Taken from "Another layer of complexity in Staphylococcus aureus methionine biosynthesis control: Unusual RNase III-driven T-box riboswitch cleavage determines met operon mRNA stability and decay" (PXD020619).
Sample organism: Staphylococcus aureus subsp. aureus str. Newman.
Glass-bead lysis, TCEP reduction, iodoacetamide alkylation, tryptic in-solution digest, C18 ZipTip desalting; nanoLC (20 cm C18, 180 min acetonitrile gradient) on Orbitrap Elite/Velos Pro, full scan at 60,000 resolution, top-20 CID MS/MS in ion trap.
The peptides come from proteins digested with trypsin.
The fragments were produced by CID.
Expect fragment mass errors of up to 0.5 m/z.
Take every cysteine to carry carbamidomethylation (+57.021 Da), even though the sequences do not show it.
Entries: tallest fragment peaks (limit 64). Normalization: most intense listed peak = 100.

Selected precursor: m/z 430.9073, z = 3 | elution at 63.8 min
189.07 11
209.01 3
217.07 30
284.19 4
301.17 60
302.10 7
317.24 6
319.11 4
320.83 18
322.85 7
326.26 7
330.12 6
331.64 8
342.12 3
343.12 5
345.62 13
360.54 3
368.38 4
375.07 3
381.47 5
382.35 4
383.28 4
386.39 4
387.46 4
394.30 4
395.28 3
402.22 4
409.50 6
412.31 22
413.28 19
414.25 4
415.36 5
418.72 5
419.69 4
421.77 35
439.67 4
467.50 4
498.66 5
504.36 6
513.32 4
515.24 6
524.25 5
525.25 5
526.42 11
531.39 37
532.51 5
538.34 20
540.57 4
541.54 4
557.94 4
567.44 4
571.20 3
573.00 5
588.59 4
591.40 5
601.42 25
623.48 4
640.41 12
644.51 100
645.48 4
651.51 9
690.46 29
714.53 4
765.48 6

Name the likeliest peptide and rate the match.
HISEALNLEVR(+10.01) (95%)

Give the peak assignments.
284.19 is y2 | 526.42 is y4 | 640.41 is y5 | 320.83 is y5++ | 538.34 is b5 | 651.51 is b6 | 326.26 is b6++ | 765.48 is b7 | 504.36 is b9++

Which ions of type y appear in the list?
y2, y4 and y5.

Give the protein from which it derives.
Thioredoxin (NCTC8317_01881, A0AB74Q5Q8), residues 75 to 85 (not unique: other genes encoding it, 6).